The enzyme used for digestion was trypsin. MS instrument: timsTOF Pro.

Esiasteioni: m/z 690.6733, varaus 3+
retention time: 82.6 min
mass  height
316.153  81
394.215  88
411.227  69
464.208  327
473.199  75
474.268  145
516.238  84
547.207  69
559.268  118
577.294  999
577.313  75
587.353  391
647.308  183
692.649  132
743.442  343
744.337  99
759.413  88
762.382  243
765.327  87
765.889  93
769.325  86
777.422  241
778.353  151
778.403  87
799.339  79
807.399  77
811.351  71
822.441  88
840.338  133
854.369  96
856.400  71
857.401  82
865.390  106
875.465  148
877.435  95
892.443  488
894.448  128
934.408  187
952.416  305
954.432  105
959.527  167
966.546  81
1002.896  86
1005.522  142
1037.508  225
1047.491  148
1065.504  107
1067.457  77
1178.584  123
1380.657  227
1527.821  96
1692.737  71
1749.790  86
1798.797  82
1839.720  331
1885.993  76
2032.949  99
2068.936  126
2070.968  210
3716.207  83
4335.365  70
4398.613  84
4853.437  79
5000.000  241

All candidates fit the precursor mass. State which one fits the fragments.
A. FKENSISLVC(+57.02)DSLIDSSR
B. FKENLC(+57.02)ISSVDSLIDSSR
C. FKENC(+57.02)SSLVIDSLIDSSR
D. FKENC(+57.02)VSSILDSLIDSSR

Pick D, FKENC(+57.02)VSSILDSLIDSSR.

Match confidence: highly likely, 90%
Peaks accounted for:
mz,ion
464.208,y4
577.294,y5
777.422,y7
892.443,y8
1005.522,y9
778.353,b6
865.390,b7
952.416,b8
1065.504,b9
1178.584,b10
647.308,b11²⁺
1380.657,b12
759.413,y7-H2O
934.408,b8-H2O
1047.491,b9-H2O
1037.508,a9
316.153,int. LDS